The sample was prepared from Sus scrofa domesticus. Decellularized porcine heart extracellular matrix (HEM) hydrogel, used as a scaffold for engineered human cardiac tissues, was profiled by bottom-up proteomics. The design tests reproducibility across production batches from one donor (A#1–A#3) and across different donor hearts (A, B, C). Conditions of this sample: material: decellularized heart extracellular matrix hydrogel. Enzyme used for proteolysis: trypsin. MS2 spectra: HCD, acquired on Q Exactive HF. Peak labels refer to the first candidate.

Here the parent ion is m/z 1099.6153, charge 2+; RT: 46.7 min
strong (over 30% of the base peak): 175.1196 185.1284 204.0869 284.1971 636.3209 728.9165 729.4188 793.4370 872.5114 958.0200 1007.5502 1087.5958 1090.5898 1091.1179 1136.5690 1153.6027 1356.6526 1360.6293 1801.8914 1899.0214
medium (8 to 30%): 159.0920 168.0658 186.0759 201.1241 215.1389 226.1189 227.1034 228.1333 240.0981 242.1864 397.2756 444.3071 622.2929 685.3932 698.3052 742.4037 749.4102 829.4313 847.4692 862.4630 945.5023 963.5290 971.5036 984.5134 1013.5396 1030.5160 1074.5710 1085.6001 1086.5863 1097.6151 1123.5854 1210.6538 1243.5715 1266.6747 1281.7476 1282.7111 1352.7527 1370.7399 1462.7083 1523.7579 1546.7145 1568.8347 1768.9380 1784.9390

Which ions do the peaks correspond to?
175.1196: y_1+ +R; 444.3071: y_3+ +LR; 872.5114: y_6+ +LWE; 685.3932: y_11++; 728.9165: y_12++ +S; 793.4370: y_13++ +E; 958.0200: y_16++ +LSE; 1007.5502: y_17++ +V; 185.1284: b_2+ +LA; 284.1971: b_3+ +V; 397.2756: b_4+ +L; 742.4037: b_7+ +SEE; 829.4313: b_8+ +S; 971.5036: b_10+ +AA; 984.5134: y_7-NH3+; 1097.6151: y_8-NH3+; 1281.7476: y_10-NH3+; 1352.7527: y_11-NH3+; 1568.8347: y_13-NH3+; 1784.9390: y_15-NH3+; 201.1241: LS internal; 159.0920: imm W; 729.4188: y_12++ iso1

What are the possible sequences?
LAVLSEESAALLELWELRR
Probability correct: 0.99